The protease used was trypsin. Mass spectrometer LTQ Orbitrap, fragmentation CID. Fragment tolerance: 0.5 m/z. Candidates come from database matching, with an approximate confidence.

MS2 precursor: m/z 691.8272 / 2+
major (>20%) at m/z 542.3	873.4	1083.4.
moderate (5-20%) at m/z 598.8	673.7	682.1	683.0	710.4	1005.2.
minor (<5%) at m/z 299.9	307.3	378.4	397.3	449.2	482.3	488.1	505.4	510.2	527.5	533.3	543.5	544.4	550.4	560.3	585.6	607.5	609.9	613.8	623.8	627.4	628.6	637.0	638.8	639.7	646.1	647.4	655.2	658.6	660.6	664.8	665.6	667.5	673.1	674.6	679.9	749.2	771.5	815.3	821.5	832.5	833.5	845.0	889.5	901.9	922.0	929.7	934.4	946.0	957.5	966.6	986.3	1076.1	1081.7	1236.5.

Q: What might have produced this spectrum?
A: ADIPIYC(+57.02)TAAC(+57.02)K 99%

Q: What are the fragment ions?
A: 378.4 = y(3), 550.4 = y(5), 710.4 = y(6), 873.4 = y(7), 986.3 = y(8), 1083.4 = y(9), 542.3 = y(9)^2, 598.8 = y(10)^2, 510.2 = b(5), 934.4 = b(8), 1005.2 = b(9), 1236.5 = b(11), 655.2 = b(6)-18

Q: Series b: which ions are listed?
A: b5, b8, b9 and b11.